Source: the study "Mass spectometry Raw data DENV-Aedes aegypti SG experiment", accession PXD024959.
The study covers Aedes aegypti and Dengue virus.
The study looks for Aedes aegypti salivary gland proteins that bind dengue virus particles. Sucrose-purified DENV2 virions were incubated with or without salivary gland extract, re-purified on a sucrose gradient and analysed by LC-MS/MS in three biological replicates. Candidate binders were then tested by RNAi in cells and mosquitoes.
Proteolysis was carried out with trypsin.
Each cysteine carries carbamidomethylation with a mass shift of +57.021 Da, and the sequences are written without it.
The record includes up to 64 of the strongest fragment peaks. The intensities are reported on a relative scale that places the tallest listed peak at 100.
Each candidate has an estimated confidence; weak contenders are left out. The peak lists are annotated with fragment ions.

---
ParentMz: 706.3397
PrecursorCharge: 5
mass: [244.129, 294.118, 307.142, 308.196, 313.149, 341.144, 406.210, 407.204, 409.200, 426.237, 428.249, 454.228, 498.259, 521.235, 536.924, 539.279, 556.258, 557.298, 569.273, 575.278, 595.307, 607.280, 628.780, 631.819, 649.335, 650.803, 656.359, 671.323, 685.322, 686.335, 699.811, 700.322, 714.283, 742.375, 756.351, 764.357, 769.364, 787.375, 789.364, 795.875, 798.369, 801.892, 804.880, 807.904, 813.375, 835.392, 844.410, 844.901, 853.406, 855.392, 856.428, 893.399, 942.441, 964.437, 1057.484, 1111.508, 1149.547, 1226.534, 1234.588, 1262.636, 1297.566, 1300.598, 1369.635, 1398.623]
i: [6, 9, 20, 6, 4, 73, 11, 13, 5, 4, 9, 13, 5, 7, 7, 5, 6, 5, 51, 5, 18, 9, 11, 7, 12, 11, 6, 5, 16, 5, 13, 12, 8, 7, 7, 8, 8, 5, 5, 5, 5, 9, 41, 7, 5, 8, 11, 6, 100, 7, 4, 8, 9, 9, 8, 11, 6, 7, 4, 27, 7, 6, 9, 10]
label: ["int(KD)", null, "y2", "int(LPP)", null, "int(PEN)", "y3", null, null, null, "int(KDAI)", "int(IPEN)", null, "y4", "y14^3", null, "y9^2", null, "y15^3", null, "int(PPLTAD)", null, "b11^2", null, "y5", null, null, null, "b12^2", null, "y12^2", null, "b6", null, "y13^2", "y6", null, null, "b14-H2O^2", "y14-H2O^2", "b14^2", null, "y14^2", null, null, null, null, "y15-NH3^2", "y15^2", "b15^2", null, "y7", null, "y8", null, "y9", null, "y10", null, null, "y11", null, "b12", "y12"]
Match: SH(ox)CIAEVEKDAIPENLPPLTADFAEDKDVCK (prob. 0.70)
Measured neutral mass: 3526.662 Da